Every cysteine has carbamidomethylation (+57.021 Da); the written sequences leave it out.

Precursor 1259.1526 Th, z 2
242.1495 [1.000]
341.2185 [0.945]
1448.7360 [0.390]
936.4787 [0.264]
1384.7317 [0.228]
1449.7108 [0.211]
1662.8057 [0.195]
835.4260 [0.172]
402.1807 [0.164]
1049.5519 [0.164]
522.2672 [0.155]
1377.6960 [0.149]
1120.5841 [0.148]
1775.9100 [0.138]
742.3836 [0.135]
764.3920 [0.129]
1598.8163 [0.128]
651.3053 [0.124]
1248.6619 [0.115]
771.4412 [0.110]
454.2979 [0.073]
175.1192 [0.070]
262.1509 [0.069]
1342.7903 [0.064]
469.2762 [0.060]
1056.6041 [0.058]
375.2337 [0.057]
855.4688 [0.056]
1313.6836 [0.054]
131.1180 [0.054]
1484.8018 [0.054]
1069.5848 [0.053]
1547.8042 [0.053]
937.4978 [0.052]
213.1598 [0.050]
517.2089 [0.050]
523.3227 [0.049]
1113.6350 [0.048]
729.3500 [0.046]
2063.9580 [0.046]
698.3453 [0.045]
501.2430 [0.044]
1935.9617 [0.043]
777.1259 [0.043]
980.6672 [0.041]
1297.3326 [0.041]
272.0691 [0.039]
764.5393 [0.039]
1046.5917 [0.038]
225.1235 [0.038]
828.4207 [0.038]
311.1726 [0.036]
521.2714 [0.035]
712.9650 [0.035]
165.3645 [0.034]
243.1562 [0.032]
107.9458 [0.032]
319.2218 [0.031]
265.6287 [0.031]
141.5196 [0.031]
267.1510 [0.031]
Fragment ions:
y1: 175.1192
y2: 262.1509
y3: 375.2337
y4: 522.2672
y5: 651.3053
y6: 764.3920
y7: 835.4260
y8: 936.4787
y9: 1049.5519
y10: 1120.5841
y11: 1248.6619
y12: 1377.6960
y13: 1448.7360
y14: 1547.8042
y15: 1662.8057
y16: 1775.9100
y17: 1935.9617
y18: 2063.9580
b2: 242.1495
b3: 341.2185
b4: 454.2979
b6: 742.3836
b7: 855.4688
b9: 1069.5848
y10-CH4SO: 1056.6041
y13-CH4SO: 1384.7317
b2-NH3: 225.1235
internal-VI: 213.1598
internal-IQC: 402.1807
internal-QVIQ: 469.2762
internal-VIQC: 501.2430
Proposed sequence: LQVIQCIDVAEQALTALEM(ox)LSR
Confidence in the match: 0.99
Modified residues: oxidation on M19
Molecular formula: C107H185N29O36S2
Theoretical neutral mass: 2516.2978 Da
Precursor mass error: -2.9 ppm
Explained intensity: 77%
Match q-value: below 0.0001
Organism: Mus musculus
Measured neutral mass: 2516.291 Da
Residues the ladder does not order: L1-Q2

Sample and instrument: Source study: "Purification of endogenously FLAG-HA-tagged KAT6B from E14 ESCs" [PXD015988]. The sample material stems from Mus musculus. Recorded for this sample: strain: E14 embryonic stem cells; material: nuclear extract; genotype: endogenous N-terminal FLAG-HA-tagged Kat6b; treatment: FLAG affinity purification, bait KAT6B; extract: anti-FLAG pull-down eluate, in-gel trypsin digest. Protease: trypsin. Peptides were fragmented with HCD and the spectra were recorded on Orbitrap Fusion Lumos.